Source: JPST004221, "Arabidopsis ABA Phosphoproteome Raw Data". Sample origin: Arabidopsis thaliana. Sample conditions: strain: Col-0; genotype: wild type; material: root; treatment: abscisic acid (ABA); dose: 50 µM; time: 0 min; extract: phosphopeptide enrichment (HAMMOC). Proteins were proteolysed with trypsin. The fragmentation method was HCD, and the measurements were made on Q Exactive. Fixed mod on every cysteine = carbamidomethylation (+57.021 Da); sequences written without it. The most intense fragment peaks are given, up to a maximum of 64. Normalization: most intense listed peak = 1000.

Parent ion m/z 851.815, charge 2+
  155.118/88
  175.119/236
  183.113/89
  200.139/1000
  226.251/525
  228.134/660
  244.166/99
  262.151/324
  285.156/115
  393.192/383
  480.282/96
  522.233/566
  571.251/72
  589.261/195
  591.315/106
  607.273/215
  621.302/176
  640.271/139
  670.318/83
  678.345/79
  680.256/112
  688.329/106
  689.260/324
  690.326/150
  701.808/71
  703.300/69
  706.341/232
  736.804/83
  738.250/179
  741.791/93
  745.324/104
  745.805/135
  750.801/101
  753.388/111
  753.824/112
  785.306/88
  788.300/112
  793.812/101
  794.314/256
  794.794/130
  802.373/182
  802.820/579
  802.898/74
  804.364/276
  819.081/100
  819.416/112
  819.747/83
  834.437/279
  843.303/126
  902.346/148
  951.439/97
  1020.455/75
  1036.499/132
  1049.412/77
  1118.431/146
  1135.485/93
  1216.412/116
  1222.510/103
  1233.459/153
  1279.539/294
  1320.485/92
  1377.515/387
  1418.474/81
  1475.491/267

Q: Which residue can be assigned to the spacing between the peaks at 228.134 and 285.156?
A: The two peaks differ by 57.022; this matches glycine (G), residue mass 57.021.

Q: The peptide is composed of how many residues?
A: 14 residues long.

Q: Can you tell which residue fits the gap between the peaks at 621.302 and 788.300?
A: Subtraction gives 166.998, which matches the residue mass of serine (S) with phosphorylation (166.998).

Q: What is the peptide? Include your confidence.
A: NLGSDS[+79.9663]FNS[+79.9663]VEMSR
Posterior probability: 0.99

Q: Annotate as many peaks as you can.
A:
175.119	y(1)
262.151	y(2)
393.192	y(3)
522.233	y(4)
621.302	y(5)
788.300	y(6)
902.346	y(7)
1049.412	y(8)
1216.412	y(9)
1418.474	y(11)
1475.491	y(12)
738.250	y(12)^2
794.794	y(13)^2
228.134	b(2)
285.156	b(3)
690.326	y(6)-H3PO4
804.364	y(7)-H3PO4
951.439	y(8)-H3PO4
1118.431	y(9)-H3PO4
1233.459	y(10)-H3PO4
1320.485	y(11)-H3PO4
1377.515	y(12)-H3PO4
689.260	y(12)-H3PO4^2
745.805	y(13)-H3PO4^2
703.300	b(7)-H3PO4
200.139	a(2)
802.820	precursor-H3PO4^2
843.303	precursor-NH3^2